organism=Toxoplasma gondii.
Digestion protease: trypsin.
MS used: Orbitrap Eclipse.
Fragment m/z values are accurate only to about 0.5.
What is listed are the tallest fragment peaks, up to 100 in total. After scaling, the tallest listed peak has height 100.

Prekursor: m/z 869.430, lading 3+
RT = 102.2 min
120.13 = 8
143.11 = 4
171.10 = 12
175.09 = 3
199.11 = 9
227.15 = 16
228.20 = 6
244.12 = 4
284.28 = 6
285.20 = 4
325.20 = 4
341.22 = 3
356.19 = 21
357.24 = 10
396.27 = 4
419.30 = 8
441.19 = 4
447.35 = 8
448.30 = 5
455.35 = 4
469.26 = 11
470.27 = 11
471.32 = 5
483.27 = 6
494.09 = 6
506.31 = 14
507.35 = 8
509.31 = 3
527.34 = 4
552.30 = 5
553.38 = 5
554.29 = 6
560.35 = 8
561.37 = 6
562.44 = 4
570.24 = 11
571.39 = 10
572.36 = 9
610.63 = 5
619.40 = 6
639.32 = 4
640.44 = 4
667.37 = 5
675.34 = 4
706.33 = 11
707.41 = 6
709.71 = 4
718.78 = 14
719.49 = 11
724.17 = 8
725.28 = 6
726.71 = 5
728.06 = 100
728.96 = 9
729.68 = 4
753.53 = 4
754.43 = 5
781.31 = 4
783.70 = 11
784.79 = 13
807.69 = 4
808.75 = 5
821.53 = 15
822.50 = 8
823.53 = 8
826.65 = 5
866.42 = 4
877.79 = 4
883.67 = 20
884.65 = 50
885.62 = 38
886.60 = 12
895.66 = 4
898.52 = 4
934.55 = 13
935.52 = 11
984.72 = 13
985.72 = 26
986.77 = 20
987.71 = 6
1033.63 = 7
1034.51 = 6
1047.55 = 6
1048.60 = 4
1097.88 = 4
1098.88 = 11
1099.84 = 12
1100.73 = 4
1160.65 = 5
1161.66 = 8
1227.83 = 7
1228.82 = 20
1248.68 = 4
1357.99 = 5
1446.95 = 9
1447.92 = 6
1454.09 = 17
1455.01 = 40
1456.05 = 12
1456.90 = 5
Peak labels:
mz,ion
884.65,b20-H2O++
985.72,b22-H2O++
821.53,y7
506.31,y4
934.55,y8
706.33,y6
1446.95,y14
120.13,imm F
724.17,y14++
419.30,y3
822.50,y7 isotope
1033.63,y9
707.41,y6 isotope
494.09,b5
1047.55,b12
619.40,y5
1034.51,y9 isotope
1447.92,y14 isotope
1160.65,b13
675.34,y13++
1048.60,b12 isotope
1248.68,y12
175.09,y1
Assignment: GDFSSPGGEAAALPTGSAVLDSLSPFR
Probability correct: 90%
Calculated mass: 2605.2660 Da
Backbone bonds with an ion: 13 of 26
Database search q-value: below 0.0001
Measured neutral mass: 2605.268 Da
Residues the ladder does not order: G1-S5, P6-A12, G16-A18, P25-F26